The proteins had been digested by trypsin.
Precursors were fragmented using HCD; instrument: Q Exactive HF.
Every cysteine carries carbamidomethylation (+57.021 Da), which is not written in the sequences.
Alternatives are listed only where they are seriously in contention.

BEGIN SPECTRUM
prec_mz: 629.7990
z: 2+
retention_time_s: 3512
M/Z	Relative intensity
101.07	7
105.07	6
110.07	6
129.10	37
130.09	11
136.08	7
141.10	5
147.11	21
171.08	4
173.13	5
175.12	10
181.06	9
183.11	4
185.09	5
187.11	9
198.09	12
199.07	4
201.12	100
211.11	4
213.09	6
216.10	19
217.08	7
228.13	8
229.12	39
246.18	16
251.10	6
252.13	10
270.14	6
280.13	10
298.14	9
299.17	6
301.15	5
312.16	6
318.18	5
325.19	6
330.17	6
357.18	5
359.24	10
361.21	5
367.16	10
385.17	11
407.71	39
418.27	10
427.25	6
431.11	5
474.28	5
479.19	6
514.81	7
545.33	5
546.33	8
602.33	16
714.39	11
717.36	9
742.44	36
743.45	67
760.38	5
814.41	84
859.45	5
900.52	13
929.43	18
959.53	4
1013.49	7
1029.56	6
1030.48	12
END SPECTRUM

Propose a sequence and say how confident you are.
DLTDPDQDALR
Chance of being right: 99%

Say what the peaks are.
175.12 -> y1, 359.24 -> y3, 602.33 -> y5, 717.36 -> y6, 814.41 -> y7, 407.71 -> y7^2, 929.43 -> y8, 1030.48 -> y9, 229.12 -> b2, 330.17 -> b3, 211.11 -> b2-H2O, 312.16 -> b3-H2O, 201.12 -> a2, 185.09 -> internal DP-CO, 199.07 -> internal TD-H2O, 213.09 -> internal DP, 217.08 -> internal TD, 101.07 -> imm(Q)

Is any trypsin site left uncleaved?
None present.

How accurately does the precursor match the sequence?
-0.2 ppm, based on a calculated m/z of 629.7991.

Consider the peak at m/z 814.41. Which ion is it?
You are looking at y7 at m/z 814.41, which corresponds to the last 7 residues (PDQDALR), charge 1+.

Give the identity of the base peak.
m/z 201.12 is assigned as a2, that is, the first 2 residues (DL), charge 1+, minus CO.